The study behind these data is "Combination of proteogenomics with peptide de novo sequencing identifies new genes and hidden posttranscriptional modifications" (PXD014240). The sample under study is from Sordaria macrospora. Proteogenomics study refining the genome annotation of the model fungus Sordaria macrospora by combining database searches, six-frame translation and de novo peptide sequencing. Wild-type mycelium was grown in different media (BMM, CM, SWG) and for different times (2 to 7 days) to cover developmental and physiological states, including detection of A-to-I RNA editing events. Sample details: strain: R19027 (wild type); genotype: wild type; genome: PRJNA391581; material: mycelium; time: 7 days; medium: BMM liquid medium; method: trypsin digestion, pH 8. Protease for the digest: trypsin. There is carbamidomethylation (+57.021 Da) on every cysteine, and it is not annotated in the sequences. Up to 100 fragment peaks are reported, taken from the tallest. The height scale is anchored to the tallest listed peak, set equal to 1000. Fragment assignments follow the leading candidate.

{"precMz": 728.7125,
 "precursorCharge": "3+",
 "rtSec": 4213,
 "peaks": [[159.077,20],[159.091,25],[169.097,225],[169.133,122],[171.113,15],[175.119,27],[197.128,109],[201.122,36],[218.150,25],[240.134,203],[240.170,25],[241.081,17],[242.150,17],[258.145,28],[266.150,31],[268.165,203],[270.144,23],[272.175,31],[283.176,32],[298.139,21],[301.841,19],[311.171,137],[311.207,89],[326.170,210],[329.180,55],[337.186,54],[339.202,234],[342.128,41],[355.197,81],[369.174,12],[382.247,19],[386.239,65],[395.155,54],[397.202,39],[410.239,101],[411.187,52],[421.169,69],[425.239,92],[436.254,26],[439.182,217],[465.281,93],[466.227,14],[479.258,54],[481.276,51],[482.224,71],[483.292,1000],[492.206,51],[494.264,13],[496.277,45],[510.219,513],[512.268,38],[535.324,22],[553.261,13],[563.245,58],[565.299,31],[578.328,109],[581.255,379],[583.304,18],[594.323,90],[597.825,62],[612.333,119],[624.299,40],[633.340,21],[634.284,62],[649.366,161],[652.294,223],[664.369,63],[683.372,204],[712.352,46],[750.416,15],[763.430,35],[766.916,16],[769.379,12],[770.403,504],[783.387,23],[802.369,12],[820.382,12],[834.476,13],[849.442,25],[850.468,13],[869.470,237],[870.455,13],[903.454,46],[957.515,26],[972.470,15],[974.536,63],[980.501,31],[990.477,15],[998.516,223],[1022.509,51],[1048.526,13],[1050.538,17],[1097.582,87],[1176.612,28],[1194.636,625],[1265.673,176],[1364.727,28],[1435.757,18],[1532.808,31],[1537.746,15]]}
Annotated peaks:
483.292,y(5)
1194.636,y(12)
510.219,b(5)
770.403,y(8)
581.255,b(6)
869.470,y(9)
339.202,APAV internal
169.097,PA internal
652.294,b(7)
998.516,y(10)
439.182,b(4)
326.170,PVE internal
683.372,y(7)
240.134,PAA internal
268.165,PAV internal
1265.673,y(13)
311.171,PAAA internal
169.133,PV-CO internal
612.333,y(6)
197.128,PV internal
425.239,PVEV internal
594.323,y(6)-H2O
1097.582,y(11)
482.224,a(5)
421.169,b(4)-H2O
386.239,y(4)
634.284,b(7)-H2O
597.825,y(12)++
563.245,b(6)-H2O
337.186,PPAA internal
479.258,PAAAPA internal
411.187,a(4)
492.206,b(5)-H2O
342.128,b(3)
624.299,a(7)
512.268,PVEVS internal
201.122,y(2)-NH3
980.501,y(10)-H2O
266.150,PPA internal
258.145,VSA internal
1364.727,y(14)
436.254,PAVAP internal
218.150,y(2)
270.144,TPA internal
535.324,PAVAPV internal
633.340,y(13)++
298.139,AEP internal
159.077,SA internal
583.304,PVEVSA internal
241.081,b(2)
242.150,y(5)++
766.916,y(16)++
171.113,AV internal
972.470,b(11)-H2O
553.261,a(6)
802.369,b(9)-H2O
820.382,b(9)
Top candidate: (pyro)-EETPAAAPAVAPVEVSAEPPAAK (confidence 0.75)